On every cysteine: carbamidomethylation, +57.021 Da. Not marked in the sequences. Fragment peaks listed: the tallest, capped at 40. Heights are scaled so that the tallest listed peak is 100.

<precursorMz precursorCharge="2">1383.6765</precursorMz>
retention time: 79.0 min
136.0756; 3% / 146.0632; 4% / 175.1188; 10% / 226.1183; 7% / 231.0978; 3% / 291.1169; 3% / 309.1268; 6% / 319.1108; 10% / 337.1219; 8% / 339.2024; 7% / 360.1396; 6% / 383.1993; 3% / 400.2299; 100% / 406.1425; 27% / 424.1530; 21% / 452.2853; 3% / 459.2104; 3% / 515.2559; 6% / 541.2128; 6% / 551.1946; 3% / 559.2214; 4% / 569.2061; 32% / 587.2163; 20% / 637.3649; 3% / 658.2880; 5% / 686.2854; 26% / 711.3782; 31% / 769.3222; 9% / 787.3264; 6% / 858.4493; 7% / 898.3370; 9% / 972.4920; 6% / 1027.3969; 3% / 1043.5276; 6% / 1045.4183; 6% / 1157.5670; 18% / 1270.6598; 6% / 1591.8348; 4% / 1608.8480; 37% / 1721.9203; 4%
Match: (+26.02)-M(+15.99)YSYVTEELPQLINANFPVDPQR (0.85)
Calculated mass: 2765.3371 Da
Mass error: +0.5 ppm
Taxon: Homo sapiens
Peak annotations: 175.1188 is y1 +R | 400.2299 is y3 +PQ | 515.2559 is y4 +D | 711.3782 is y6 +PV | 858.4493 is y7 +F | 972.4920 is y8 +N | 1043.5276 is y9 +A | 1157.5670 is y10 +N | 1270.6598 is y11 +I | 1608.8480 is y14 +PQL | 1721.9203 is y15 +L | 337.1219 is b2 +(+26.02)-M(+15.99)Y | 424.1530 is b3 +S | 587.2163 is b4 +Y | 686.2854 is b5 +V | 787.3264 is b6 +T | 1045.4183 is b8 +EE | 383.1993 is y3-17 | 1591.8348 is y14-17 | 319.1108 is b2-18 | 406.1425 is b3-18 | 569.2061 is b4-18 | 769.3222 is b6-18 | 146.0632 is a1 | 309.1268 is a2 | 559.2214 is a4 | 658.2880 is a5 | 226.1183 is int. PQ | 231.0978 is int. TE | 339.2024 is int. LPQ | 360.1396 is int. TEE | 452.2853 is int. LPQL | 459.2104 is int. VTEE | 637.3649 is int. PQLINA | 136.0756 is Imm-Y

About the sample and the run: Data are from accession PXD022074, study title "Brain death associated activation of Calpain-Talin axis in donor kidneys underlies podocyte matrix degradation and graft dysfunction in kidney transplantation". Material from Homo sapiens was analysed. Conditions of this sample: run type: fraction series; material: kidney cortex biopsy, pooled; fraction: gel slice 17. The digestion used trypsin. Instrument = Q Exactive HF.